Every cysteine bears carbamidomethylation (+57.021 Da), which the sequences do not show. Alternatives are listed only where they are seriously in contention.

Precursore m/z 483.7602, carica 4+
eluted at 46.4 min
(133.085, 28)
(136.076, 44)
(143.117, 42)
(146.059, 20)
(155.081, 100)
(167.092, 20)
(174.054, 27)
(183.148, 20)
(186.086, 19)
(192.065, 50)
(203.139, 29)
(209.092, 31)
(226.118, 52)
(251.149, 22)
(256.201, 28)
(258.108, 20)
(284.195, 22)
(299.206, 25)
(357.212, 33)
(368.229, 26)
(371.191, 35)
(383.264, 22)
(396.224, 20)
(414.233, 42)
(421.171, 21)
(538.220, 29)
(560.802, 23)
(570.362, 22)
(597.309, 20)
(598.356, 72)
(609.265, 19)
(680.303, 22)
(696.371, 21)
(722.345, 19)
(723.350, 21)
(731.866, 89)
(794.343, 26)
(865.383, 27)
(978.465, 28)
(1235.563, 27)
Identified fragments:
ion	m/z
y2	203.139
int(PGA)	226.118
int(ADA)	258.108
b3	299.206
y4	357.212
int(ADAL)	371.191
b4-H2O	396.224
b4	414.233
a6	570.362
b6	598.356
b15-NH3 2+	723.350
b15 2+	731.866
Proposed peptide: KVADALANAAGHLDDLPGAL (highly likely, 90%)
Modified residues: none; Chemical formula: C84H138N24O28; Calculated mass: 1931.0112 Da; Bond coverage: 6 of 19; Termini: one end was not made by the enzyme

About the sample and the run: The digesting enzyme was trypsin. Frag. method: HCD.